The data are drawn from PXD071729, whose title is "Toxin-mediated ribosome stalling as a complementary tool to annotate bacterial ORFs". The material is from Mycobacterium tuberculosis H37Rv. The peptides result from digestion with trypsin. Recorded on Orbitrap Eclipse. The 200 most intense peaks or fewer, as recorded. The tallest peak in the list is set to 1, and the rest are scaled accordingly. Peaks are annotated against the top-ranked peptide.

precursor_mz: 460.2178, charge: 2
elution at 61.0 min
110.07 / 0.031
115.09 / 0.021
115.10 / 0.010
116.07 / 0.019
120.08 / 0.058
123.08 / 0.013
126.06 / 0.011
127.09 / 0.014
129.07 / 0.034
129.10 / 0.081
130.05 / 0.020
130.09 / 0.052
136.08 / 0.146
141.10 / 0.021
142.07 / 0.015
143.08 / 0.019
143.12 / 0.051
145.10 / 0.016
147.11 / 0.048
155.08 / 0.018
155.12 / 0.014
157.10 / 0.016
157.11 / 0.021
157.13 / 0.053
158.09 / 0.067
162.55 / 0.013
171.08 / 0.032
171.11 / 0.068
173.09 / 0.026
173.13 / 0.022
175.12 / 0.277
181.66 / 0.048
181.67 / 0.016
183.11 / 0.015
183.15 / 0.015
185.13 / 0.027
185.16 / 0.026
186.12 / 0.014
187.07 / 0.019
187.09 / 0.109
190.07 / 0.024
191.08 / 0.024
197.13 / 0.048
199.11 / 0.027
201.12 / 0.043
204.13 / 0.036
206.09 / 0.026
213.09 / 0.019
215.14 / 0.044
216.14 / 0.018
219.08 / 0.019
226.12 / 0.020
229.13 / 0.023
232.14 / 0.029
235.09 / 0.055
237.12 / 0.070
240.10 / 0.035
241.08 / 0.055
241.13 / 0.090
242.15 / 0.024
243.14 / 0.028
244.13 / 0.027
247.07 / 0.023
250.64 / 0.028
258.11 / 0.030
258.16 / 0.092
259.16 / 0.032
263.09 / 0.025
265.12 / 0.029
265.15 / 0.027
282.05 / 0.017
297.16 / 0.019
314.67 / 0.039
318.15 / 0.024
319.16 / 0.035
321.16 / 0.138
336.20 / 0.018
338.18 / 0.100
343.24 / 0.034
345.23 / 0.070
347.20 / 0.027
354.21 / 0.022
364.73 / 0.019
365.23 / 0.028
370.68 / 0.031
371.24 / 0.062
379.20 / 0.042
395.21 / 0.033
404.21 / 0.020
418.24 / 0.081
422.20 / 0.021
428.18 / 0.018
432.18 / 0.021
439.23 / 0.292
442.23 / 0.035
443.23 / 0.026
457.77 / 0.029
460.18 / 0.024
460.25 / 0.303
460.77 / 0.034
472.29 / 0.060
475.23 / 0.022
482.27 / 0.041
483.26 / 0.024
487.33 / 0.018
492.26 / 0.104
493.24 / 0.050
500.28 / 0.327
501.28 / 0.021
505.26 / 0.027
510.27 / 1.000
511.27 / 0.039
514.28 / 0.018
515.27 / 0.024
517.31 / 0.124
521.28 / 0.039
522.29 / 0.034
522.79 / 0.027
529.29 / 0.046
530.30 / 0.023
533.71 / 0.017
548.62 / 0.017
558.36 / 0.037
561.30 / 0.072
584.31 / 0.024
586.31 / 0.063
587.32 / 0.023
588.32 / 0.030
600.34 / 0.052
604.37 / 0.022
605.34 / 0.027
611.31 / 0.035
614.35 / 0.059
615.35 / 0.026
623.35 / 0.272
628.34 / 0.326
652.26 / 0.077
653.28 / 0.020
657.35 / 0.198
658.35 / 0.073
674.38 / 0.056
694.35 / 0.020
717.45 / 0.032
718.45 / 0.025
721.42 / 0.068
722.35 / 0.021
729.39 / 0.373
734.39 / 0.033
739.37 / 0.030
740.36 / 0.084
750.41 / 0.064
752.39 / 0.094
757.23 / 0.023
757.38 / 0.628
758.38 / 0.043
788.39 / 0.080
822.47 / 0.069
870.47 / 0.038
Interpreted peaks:
  175.12 y1+
  529.29 y4+
  265.15 y4++
  586.31 y5+
  657.35 y6+
  788.39 y7+
  263.09 b2+
  157.11 y1-H2O+
  158.09 y1-NH3+
  235.09 a2+
  530.30 y4+ iso1
  658.35 y6+ iso1
First choice: MMAGPAWR, probability 90%
Modified residues: none | Calculated mass: 918.4204 Da | Backbone bonds with an ion: 5 of 7 | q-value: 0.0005 | Species: Mycobacterium tuberculosis | Observed mass: 918.421 Da
Probably co-isolated: TRLEQEIATYR, 3+, precursor 460.58. Ions: b2+ 258.16, y2+ 338.18, b3+ 371.24, y3+ 439.23, b4+ 500.28, y4+ 510.27, y5+ 623.35, b5+ 628.34, y6+ 752.39, b6+ 757.38, b7+ 870.47